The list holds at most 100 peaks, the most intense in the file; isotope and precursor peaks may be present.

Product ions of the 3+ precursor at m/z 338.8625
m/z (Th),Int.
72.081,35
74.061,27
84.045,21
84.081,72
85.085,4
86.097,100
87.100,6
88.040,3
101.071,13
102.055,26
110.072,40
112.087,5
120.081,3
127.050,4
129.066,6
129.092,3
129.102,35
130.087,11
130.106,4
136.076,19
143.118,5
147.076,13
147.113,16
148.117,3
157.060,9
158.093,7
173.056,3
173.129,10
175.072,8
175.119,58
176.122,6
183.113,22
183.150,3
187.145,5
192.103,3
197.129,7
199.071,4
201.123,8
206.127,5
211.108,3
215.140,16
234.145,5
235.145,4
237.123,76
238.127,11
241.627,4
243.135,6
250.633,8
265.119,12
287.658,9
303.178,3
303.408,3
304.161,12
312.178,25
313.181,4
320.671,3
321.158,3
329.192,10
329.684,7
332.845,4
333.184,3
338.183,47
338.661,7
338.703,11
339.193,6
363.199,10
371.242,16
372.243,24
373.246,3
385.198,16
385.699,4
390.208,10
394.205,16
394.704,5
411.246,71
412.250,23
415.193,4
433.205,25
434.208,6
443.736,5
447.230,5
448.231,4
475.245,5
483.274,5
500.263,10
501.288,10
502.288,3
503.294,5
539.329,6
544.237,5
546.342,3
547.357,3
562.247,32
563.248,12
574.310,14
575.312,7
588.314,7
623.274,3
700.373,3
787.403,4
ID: KVSSLHTSR (prob. 99%)
Modified residues: none
Molecular formula: C42H75N15O14
Calculated monoisotopic mass: 1013.5618 Da
Precursor error: +3.8 ppm
Intensity explained: 38%
Source protein: Cytoplasmic dynein 2 intermediate chain 1 (DYNC2I1, Q8WVS4)
Stretches of unproven order: S4-L5, T7-S8
Peak annotations: imm. V at 72.081, imm. T at 74.061, imm. K-NH3 at 84.081, imm. K-NH3 13C at 85.085, imm. L/I at 86.097, imm. L/I 13C at 87.100, imm. H at 110.072, imm. R-NH3 at 112.087, y1-NH3+ at 158.093, y1+ at 175.119, y1+ 13C at 176.122, y4-H2O++ at 241.627, y4++ at 250.633, parent-NH3+++ at 333.184, internal-SLH at 338.183, y3+ at 363.199, y7-H2O++ at 385.198, y7-H2O++ 13C at 385.699, y7++ at 394.205, y7++ 13C at 394.704, y8++ at 443.736, y4+ at 500.263, y6+ at 700.373, y7+ at 787.403

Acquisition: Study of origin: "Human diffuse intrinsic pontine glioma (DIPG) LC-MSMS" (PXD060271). This sample is of Homo sapiens origin. The study examines how H3.3K27M oncohistones drive CREB5/ID1 expression to sustain stem-like states in diffuse intrinsic pontine glioma (DIPG) cells, and how CREB5 works with the chromatin remodeler BRG1. This dataset is an anti-Flag immunoprecipitation mass spectrometry experiment in DIPG cells, comparing a Flag-tagged bait with an empty vector control. Sample details: material: cells; extract: anti-Flag immunoprecipitation. enzyme=trypsin. The fragmentation method was HCD, and the measurements were made on Q Exactive HF.